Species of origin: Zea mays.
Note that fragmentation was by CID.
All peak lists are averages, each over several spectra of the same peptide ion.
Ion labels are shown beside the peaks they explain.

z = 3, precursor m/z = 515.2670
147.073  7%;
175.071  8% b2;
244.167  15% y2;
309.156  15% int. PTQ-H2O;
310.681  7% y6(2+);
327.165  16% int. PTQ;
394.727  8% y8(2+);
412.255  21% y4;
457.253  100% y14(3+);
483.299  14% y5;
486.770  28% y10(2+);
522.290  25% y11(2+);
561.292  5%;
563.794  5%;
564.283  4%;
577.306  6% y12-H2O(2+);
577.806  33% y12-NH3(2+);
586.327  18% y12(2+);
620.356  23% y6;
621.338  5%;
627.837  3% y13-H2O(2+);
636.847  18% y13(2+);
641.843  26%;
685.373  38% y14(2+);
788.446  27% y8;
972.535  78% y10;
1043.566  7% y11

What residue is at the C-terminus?
The residue is lysine (K).

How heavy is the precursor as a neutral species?
Result 1542.779 Da; calc: (m/z − 1.00728) × 3.

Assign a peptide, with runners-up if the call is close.
SSPTQAPSPAHAPAPK (very high, 99%)